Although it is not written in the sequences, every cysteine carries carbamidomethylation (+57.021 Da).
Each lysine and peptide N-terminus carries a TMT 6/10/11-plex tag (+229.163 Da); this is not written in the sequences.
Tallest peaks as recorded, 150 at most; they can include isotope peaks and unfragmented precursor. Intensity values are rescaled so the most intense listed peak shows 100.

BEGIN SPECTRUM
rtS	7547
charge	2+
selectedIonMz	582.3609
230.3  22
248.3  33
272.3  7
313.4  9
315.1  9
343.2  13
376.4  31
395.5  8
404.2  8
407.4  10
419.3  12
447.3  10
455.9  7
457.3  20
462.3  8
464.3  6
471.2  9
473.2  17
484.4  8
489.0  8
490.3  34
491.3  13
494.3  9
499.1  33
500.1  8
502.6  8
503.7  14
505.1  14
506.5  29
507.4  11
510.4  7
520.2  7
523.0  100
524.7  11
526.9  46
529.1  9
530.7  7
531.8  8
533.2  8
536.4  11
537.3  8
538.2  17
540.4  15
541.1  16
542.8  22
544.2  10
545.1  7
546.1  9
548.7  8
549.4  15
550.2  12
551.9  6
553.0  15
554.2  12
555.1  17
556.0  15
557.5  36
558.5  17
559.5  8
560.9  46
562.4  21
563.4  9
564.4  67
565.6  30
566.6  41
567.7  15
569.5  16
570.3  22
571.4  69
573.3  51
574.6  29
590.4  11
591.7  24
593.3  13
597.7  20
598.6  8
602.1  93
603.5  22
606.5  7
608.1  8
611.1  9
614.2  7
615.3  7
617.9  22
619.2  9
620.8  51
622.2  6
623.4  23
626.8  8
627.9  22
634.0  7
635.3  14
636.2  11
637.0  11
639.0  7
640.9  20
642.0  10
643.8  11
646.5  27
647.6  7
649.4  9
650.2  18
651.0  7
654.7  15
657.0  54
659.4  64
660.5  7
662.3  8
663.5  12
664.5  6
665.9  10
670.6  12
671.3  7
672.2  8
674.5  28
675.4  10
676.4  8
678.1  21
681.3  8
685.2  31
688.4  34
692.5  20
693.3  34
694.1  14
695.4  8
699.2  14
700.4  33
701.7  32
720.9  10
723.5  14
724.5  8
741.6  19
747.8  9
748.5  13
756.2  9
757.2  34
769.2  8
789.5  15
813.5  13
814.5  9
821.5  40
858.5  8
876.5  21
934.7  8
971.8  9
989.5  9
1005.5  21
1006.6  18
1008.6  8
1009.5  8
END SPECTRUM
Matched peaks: y6 (821.5), b1 +I (343.2), b2 +F (490.3), b3 +L (603.5), b4 +W (789.5), b5 +S (876.5), b6 +L (989.5), b5-H2O (858.5), a1 (315.1), a2 (462.3), prec-H2O^2 (573.3), b2 13C (491.3)
Sequence: IFLWSLR
Assignment confidence: 85%
Also possible: LFLWSLR, probability 5%
I/L variants: identical fragment masses.
PTMs: only the fixed ones; Theoretical neutral mass: 1162.7066 Da; Backbone bonds with an ion: 6 of 6; Precursor neutral mass: 1162.707 Da; Residues the ladder does not order: none

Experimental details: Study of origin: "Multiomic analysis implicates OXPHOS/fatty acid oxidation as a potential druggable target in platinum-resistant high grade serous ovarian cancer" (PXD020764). The sample derives from Homo sapiens. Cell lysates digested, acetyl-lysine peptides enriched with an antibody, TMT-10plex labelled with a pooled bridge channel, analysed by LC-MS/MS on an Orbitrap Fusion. Sample details: material: cells; health: high grade serous ovarian cancer; extract: acetyl-lysine peptide enrichment (acetylome); multiplexed conditions: cell line pairs (platinum-sensitive and resistant), carboplatin 8 h, 24 h or vehicle, plus bridge channel. Digestion enzyme: trypsin. The instrument in this experiment was Orbitrap Fusion; ions were fragmented by CID. MS2 resolution: low (0.5 m/z tolerance).